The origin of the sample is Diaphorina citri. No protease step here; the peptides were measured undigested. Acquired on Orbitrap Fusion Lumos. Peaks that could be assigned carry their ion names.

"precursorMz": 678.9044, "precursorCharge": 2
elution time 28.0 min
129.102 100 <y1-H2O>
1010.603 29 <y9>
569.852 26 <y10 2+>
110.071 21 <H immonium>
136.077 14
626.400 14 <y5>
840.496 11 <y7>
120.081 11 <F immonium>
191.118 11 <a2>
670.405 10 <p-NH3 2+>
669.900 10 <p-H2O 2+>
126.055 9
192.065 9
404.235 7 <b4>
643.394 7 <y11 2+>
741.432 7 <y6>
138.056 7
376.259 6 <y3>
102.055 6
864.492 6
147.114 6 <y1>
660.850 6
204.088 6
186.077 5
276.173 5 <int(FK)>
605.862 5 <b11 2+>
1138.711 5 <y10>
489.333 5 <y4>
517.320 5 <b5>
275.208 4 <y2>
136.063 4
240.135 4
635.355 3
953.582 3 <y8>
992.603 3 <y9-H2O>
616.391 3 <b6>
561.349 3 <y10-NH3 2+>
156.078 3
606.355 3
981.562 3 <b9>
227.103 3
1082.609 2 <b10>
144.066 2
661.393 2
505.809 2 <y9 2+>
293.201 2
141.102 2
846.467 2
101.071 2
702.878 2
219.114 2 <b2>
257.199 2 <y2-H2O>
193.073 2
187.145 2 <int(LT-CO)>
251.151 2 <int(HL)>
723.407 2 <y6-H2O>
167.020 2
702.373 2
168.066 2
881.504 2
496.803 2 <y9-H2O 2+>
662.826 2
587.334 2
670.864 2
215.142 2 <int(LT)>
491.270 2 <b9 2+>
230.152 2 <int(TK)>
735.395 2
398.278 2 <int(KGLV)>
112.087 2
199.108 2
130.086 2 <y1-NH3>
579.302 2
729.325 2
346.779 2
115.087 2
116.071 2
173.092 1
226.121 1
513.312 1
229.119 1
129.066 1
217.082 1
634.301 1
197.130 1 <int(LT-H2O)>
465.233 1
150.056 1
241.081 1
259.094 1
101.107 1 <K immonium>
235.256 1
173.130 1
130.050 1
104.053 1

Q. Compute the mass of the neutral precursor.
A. The expression (m/z − 1.00728) × 2 evaluates to 1355.794 Da.

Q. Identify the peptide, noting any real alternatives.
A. AFKGLVDHLTKK - confident

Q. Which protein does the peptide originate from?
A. Glutathione S-transferase GST-7 (GST-7, A0A482LU55), residues 205 to 216 (not unique: other genes encoding it, 1).